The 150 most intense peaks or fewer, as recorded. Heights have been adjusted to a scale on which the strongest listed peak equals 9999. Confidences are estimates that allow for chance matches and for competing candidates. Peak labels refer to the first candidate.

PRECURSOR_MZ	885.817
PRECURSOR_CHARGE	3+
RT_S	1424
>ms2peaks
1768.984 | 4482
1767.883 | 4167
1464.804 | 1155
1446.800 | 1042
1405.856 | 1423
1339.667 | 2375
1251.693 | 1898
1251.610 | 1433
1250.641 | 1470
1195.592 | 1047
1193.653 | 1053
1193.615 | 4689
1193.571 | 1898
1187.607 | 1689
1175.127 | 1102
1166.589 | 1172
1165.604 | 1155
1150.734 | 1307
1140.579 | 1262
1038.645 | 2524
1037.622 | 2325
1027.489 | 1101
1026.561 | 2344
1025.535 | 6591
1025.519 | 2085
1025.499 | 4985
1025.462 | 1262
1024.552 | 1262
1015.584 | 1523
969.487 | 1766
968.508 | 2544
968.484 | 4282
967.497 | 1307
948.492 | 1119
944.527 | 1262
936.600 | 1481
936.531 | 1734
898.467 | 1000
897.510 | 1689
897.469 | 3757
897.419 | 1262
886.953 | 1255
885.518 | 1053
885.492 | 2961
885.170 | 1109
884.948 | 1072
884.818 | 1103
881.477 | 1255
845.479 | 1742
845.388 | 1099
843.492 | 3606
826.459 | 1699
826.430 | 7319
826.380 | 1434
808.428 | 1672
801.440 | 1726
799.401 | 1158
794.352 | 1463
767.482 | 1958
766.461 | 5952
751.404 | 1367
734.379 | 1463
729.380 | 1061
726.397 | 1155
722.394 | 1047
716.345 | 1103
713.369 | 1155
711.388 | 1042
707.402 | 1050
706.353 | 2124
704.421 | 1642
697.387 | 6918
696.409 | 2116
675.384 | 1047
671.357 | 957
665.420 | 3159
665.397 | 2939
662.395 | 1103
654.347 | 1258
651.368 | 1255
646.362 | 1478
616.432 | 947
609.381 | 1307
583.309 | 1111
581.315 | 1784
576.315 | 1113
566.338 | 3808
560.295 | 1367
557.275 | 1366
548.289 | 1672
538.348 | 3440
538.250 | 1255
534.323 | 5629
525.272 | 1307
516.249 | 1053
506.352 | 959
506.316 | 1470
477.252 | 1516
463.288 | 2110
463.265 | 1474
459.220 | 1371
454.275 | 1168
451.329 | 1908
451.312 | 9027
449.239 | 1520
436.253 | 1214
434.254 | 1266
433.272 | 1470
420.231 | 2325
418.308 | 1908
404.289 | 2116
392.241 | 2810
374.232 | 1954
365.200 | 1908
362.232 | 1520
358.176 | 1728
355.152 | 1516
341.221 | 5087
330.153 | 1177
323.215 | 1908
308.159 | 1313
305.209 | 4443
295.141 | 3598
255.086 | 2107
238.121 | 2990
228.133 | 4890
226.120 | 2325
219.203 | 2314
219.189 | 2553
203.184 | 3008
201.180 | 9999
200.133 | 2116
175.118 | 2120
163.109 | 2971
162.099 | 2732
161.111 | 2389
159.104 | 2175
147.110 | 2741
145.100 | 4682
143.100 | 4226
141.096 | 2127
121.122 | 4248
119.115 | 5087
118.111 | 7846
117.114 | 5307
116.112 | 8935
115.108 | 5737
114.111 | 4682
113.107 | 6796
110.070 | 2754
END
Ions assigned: 116.112 -> tag reporter, 118.111 -> tag reporter, 826.430 -> b5, 697.387 -> b4, 113.107 -> tag reporter, 766.461 -> y4, 115.108 -> tag reporter, 534.323 -> b3, 117.114 -> tag reporter, 119.115 -> tag reporter, 1193.615 -> b10, 114.111 -> tag reporter, 121.122 -> tag reporter, 566.338 -> y2, 897.469 -> b6, 665.420 -> y3, 392.241 -> b1, 968.508 -> b7, 226.120 -> AGP internal, 1037.622 -> y7, 463.288 -> b2, 1025.519 -> b8, 451.329 -> y1, 808.428 -> b5-H2O, 1250.641 -> b11, 898.467 -> b6 isotope
Ranked matches:
  [iTRAQ8plex]-SAAYEAAGPAGPGTITGITVDK[iTRAQ8plex] | 0.99
Elemental formula: C103[13C]14H191N29[15N]2O38
Explained intensity: 31%
Cleavages seen: 15 of 21
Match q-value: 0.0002
Stretches of unproven order: P9-A10, P12-I15, T16-I18

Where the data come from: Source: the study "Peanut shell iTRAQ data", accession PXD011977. The sample was sourced from Arachis hypogaea. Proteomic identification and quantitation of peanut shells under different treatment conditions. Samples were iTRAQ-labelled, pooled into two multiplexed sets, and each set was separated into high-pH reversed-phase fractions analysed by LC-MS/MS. Conditions of this sample: run type: fraction series; material: shell; extract: high-pH reversed-phase peptide fraction; itraq channels: mixed treatment conditions. The proteins underwent trypsin digestion. Data acquired on TripleTOF 5600.